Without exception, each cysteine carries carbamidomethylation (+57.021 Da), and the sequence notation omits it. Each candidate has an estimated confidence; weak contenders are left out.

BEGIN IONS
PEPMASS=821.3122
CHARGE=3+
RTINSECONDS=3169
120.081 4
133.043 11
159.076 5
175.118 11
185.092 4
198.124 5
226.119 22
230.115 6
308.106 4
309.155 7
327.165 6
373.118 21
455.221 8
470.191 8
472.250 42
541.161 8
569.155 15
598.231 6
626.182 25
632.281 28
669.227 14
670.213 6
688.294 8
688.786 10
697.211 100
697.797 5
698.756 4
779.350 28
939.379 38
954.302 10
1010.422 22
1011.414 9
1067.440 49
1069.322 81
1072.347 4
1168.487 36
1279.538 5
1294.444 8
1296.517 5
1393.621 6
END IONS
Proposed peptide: CQ[Ammonia-loss]CHGAPCDPQTGACFCPAER - 75%
Neutral mass: 2460.915 Da
Fragment ions: b6+ = 697.211 | b9+ = 1069.322 | y9+ = 1067.440 | y4+ = 472.250 | y7+ = 939.379 | y10+ = 1168.487 | y5+ = 632.281 | y6+ = 779.350 | b5+ = 626.182 | y8+ = 1010.422 | internal PQ = 226.119 | internal PCD = 373.118 | b4+ = 569.155 | a6+ = 669.227 | a1+ = 133.043 | y1+ = 175.118 | y12-NH3++ = 688.786 | b8+ = 954.302 | a4+ = 541.161 | y4-NH3+ = 455.221 | b11+ = 1294.444 | y12-H2O++ = 688.294 | y7++ = 470.191 | internal PQT-H2O = 309.155 | internal PQT = 327.165 | internal QT = 230.115 | internal PCDPQ = 598.231 | y12+ = 1393.621 | y11-NH3+ = 1279.538 | internal TG = 159.076 | internal PQ-CO = 198.124 | Imm-F = 120.081 | internal CF = 308.106

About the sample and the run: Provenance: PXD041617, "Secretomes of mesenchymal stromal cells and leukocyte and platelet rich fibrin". In terms of species, the sample is from Homo sapiens. The sample: material: L-PRF conditioned medium; extract: conditioned medium, 3 kDa ultrafiltration. The sample was digested using trypsin. Precursors were fragmented using HCD; instrument: LTQ Orbitrap Elite.